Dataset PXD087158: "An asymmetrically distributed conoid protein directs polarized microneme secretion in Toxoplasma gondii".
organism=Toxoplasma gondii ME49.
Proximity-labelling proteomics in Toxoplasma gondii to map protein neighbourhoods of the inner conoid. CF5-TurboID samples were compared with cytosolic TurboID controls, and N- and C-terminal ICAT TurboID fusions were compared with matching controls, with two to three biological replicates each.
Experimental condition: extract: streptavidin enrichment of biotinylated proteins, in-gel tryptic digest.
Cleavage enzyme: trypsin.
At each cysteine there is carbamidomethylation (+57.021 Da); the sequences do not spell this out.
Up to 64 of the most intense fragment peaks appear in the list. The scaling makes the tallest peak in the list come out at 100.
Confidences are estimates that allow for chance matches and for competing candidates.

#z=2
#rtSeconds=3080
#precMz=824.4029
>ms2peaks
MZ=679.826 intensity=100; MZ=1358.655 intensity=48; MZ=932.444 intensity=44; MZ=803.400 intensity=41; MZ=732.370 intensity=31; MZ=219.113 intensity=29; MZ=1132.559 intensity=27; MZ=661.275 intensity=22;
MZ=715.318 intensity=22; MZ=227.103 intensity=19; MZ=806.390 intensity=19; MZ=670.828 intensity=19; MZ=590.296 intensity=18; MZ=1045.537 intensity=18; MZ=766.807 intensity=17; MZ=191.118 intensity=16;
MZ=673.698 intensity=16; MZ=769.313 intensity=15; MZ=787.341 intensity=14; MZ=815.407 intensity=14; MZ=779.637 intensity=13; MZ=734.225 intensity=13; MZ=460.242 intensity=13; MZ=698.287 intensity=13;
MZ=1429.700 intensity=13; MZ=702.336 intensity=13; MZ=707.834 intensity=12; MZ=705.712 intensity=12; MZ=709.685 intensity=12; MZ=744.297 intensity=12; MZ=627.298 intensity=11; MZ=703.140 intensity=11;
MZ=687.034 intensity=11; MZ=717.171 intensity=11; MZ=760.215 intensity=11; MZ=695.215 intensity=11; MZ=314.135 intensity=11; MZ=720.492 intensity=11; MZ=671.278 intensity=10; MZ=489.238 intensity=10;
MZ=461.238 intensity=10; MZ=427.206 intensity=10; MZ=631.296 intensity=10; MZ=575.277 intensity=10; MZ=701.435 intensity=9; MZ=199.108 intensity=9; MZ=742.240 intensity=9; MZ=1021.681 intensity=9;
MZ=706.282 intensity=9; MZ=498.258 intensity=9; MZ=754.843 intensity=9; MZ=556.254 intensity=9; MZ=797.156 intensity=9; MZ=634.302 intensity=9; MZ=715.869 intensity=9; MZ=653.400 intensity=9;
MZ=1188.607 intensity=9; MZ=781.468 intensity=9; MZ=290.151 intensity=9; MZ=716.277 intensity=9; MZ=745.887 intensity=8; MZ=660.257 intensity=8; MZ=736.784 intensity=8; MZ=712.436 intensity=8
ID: AFAPESLEAAATAGEGR
Posterior probability: 99%
Modifications: none
Theoretical neutral mass: 1646.7900 Da
Mass error: +0.7 ppm
Explained intensity: 50%
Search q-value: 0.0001
Source protein: AP2 domain transcription factor AP2X-9 (AP2X9, S8G4B4)
Species: Toxoplasma gondii
Residues the ladder does not order: A1-F2, A13-R17
Fragment matches:
| m/z | ion |
|---|---|
| 489.238 | y5 |
| 590.296 | y6 |
| 732.370 | y8 |
| 803.400 | y9 |
| 932.444 | y10 |
| 1045.537 | y11 |
| 1132.559 | y12 |
| 631.296 | y13++ |
| 1358.655 | y14 |
| 679.826 | y14++ |
| 1429.700 | y15 |
| 219.113 | b2 |
| 290.151 | b3 |
| 670.828 | y14-H2O++ |
| 191.118 | a2 |
| 815.407 | parent-H2O++ |
| 199.108 | internal PE-CO |
| 227.103 | internal PE |
| 314.135 | internal PES |
| 627.298 | internal PESLEA |